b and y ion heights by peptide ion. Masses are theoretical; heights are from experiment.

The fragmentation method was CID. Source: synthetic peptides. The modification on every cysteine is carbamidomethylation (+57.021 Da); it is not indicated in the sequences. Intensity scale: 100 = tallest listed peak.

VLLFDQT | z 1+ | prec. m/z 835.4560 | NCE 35
[248.1241,1] = y2
[326.2438,11] = b3
[363.1510,6] = y3
[473.3122,9] = b4
[510.2195,28] = y4
[588.3392,51] = b5
[623.3035,43] = y5
[716.3978,100] = b6
[736.3876,4] = y6

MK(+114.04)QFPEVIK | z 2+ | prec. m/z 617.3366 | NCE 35
[260.1969,16] = y2
[359.2653,9] = y3
[374.1856,39] = b2
[487.7419,5] = b7++
[488.3079,8] = y4
[502.2442,41] = b3
[544.2839,4] = b8++
[551.8164,27] = y8++
[585.3607,67] = y5
[649.3126,29] = b4
[732.4291,62] = y6
[746.3654,3] = b5
[860.4876,100] = y7
[875.4080,8] = b6
[974.4764,19] = b7
[1087.5604,22] = b8
[1102.6255,2] = y8

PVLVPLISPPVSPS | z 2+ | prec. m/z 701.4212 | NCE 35
[203.1026,2] = y2
[290.1347,3] = y3
[310.2125,5] = b3
[409.2809,12] = b4
[583.3086,34] = y6
[619.4178,5] = b6
[670.3406,95] = y7
[732.5018,100] = b7
[783.4247,3] = y8
[819.5339,36] = b8
[993.5615,23] = y10
[1112.7078,7] = b11
[1199.7399,14] = b12

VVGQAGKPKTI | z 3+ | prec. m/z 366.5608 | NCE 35
[199.1441,38] = b2
[233.1496,3] = y2
[357.7291,3] = y7++
[433.2664,4] = b9++
[450.2691,71] = y9++
[458.2973,3] = y4
[483.7902,3] = b10++
[499.8033,100] = y10++
[643.4138,2] = y6
[714.4509,3] = y7